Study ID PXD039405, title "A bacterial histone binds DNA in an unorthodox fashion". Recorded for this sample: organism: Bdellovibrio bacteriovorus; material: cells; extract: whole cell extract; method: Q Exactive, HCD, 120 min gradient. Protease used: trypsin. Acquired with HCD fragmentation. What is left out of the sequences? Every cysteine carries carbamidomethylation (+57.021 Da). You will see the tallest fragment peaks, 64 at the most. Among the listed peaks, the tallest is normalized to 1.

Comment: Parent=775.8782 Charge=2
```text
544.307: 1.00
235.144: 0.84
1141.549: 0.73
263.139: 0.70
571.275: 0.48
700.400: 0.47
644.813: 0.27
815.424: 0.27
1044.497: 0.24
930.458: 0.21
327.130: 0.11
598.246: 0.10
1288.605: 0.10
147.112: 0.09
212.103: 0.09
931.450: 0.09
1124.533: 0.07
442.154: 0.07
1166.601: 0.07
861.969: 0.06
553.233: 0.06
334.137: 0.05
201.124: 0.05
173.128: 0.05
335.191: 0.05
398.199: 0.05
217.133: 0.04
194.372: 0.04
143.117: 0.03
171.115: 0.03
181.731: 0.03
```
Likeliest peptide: VYFPNDN[+0.9840]GVPNSVK (confidence 99%)
Modified residues: deamidation on N7 | Formula: C70H103N17O23 | Calculated mass: 1549.7413 Da | Bond coverage: 8 of 13 | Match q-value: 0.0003 | Stretches of unproven order: V1-Y2, G8-V9, P10-V13
Annotation: {"147.112": "y1", "212.103": "internal PN", "235.144": "a2", "263.139": "b2", "327.130": "internal PND", "442.154": "internal PNDN[+0.9840]", "544.307": "y5", "571.275": "y11++", "598.246": "internal PNDN[+0.9840]GV", "644.813": "y12++", "700.400": "y7", "815.424": "y8", "930.458": "y9", "1044.497": "y10", "1124.533": "y11-NH3", "1141.549": "y11", "1288.605": "y12"}